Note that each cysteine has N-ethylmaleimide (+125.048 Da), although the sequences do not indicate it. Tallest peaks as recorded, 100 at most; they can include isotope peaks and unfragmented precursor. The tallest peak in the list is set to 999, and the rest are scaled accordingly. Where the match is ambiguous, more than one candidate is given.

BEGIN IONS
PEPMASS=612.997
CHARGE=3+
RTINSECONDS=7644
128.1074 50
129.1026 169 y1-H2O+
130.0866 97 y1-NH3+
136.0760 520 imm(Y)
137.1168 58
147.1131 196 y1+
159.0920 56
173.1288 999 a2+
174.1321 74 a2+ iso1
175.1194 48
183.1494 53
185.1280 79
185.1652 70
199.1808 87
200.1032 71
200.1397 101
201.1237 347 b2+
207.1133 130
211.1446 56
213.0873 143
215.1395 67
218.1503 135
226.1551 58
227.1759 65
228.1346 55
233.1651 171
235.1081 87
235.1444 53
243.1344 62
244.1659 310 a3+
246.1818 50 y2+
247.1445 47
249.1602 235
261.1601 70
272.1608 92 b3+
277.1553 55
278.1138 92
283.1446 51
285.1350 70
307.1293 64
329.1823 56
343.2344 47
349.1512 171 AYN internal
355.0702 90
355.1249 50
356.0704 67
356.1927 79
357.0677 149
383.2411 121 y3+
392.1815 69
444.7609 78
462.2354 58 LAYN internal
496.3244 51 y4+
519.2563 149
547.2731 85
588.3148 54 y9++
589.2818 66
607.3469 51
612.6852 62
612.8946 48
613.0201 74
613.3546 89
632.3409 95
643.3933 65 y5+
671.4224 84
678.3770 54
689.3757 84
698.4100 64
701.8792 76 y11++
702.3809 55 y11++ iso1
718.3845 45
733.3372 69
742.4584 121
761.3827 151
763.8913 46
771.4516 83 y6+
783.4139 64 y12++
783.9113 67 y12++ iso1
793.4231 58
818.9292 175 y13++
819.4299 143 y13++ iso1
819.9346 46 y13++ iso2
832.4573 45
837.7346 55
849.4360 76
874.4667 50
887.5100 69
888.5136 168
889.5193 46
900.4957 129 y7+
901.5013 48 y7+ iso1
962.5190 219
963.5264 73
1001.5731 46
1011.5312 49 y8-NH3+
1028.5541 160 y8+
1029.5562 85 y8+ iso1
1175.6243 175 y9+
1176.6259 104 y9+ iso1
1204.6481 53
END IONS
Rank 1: SLAYNLFQEQFIHVK - 0.99
Molecular formula: C87H129N21O23
Matched intensity: 47%
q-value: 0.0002
From protein: DNA-directed RNA polymerase III subunit RPC3 (Polr3C, Q9VG60)
Organism: Drosophila melanogaster
Precursor neutral mass: 1835.969 Da
Order taken from the database: S1-L2, N5-L6

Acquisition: Origin (species): Drosophila melanogaster. The study asks how the E3 ubiquitin ligase Hakai contributes to the m6A mRNA methyltransferase complex in Drosophila S2R+ cells. Proteome analyses compared Hakai-depleted cells with lacZ dsRNA control cells using SILAC forward and reverse label swaps, and label-free proteomes were acquired for control knockdowns. The sample: strain: S2R+; material: cells; silac mix: Hakai knockdown (heavy) vs lacZ control knockdown (light), forward. Cleavage enzyme: trypsin. Spectra were recorded on Q Exactive Plus using HCD fragmentation.